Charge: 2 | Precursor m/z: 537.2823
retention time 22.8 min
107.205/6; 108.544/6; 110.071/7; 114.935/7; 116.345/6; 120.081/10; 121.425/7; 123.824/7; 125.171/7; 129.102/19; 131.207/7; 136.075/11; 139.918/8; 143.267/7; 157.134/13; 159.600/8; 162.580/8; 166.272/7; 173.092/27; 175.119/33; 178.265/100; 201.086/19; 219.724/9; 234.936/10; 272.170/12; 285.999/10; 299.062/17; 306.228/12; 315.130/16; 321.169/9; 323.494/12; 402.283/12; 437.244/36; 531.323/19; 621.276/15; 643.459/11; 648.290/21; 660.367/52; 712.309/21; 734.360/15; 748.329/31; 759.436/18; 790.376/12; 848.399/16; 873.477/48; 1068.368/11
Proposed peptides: {"AENVEEVKR": "99%"}
Modifications: none
Chemical formula: C44H76N14O17
Mass error: -1.2 ppm
Backbone bonds with an ion: 6 of 8
Peak labels: y5 660.367, y7 873.477, y7++ 437.244, y1 175.119, a2 173.092, b2 201.086, y4 531.323, y6 759.436, b3 315.130, y3 402.283

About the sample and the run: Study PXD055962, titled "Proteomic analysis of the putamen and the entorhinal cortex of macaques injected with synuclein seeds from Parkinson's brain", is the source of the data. Sample conditions: organism: Papio (baboon). The proteins underwent trypsin digestion. How were the spectra acquired? On Orbitrap Fusion Lumos, using HCD.